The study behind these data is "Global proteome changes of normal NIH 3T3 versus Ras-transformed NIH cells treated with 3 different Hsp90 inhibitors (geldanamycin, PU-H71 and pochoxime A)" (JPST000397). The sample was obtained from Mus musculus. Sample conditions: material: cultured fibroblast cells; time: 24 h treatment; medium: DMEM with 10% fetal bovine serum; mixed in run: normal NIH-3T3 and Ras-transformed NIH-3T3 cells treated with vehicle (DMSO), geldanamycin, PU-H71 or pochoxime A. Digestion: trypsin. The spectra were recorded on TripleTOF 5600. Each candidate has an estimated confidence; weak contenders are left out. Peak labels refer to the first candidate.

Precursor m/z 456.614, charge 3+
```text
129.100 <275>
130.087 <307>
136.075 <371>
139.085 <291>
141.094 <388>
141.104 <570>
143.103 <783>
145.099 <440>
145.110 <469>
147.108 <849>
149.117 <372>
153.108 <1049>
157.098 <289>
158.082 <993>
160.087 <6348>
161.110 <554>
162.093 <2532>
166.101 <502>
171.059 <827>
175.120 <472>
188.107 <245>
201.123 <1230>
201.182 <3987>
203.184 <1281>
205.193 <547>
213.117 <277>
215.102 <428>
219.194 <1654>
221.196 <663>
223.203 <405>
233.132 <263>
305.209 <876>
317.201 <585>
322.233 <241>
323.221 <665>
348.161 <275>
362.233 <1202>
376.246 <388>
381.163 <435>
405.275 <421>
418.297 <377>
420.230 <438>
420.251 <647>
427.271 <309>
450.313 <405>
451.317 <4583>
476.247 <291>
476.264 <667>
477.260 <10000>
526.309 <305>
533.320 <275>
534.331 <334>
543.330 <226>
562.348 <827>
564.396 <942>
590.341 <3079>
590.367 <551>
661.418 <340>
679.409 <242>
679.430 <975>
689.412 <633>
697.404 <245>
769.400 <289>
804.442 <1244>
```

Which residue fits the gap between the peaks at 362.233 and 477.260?
A residue mass of 115.027, that of aspartate (D), matches the observed gap of 115.027.

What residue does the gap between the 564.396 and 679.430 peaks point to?
Measured gap 115.034 versus residue mass 115.027: a match to aspartate (D).

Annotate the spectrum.
mz,ion
451.317,y1 +K(itraq8)
564.396,y2 +I
679.430,y3 +D
362.233,b1 +(itraq8)-G
477.260,b2 +D
590.341,b3 +I
689.412,b4 +V
804.442,b5 +D
661.418,y3-H2O
562.348,a3

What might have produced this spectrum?
(itraq8)-GDIVDIK(itraq8)
Estimated confidence: secure, 99%

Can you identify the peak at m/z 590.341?
Peak m/z 590.341 -> b3: the first 3 residues (GDI), charge 1+.

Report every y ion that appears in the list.
y1, y2 and y3.

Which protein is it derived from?
Large ribosomal subunit protein eL21 (Rpl21, O09167), residues 37 to 43.

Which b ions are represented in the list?
b1, b2, b3, b4 and b5.